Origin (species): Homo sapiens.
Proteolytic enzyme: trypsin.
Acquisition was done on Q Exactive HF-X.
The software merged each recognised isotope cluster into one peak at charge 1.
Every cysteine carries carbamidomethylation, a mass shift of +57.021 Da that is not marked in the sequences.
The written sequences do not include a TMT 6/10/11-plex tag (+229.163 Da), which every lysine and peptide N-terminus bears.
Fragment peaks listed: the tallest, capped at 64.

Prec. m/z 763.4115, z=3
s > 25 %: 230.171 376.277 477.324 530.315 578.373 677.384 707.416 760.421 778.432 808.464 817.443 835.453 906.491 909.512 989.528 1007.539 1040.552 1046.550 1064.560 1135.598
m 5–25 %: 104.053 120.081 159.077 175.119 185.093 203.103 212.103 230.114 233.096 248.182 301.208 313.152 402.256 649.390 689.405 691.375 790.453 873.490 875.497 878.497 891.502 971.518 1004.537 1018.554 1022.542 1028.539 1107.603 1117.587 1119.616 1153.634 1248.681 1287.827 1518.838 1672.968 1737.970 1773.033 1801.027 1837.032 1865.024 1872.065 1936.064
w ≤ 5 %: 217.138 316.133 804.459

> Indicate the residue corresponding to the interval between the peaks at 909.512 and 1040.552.
Gap 131.040: methionine (M), residue mass 131.040.

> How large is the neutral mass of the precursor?
M = (m/z − 1.00728) × 3 = 2287.213 Da.

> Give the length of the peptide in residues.
Length: 18 residues.

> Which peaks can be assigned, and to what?
* 1046.550 = b9-H2O
* 1135.598 = b10
* 817.443 = b6-H2O
* 578.373 = y3
* 835.453 = b6
* 376.277 = y1
* 906.491 = b7
* 477.324 = y2
* 778.432 = b5
* 989.528 = b8-H2O
* 1064.560 = b9
* 677.384 = b4
* 230.171 = intact tag
* 707.416 = y4
* 808.464 = y5
* 909.512 = y6
* 530.315 = b3
* 1007.539 = b8
* 1040.552 = y7
* 760.421 = b5-H2O
* 212.103 = internal-TQ-H2O
* 185.093 = internal-TT-H2O
* 230.114 = internal-TQ
* 1107.603 = a10
* 1248.681 = b11
* 120.081 = immonium F
* 1117.587 = b10-H2O
* 159.077 = internal-TG
* 1022.542 = y7-H2O
* 104.053 = immonium M
* 689.405 = y4-H2O
* 790.453 = y5-H2O
* 402.256 = b2
* 203.103 = internal-TT
* 301.208 = b1
* 891.502 = y6-H2O
* 878.497 = a7
* 1153.634 = y8
* 649.390 = a4
* 233.096 = internal-MT

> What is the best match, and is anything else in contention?
- ATQFTGATGAIMTTETTK	99%

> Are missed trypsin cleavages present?
No missed cleavages.

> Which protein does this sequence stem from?
Desmoglein-2 (DSG2, Q14126), residues 729 to 746.

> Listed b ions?
b1, b2, b3, b4, b5, b6, b7, b8, b9, b10 and b11.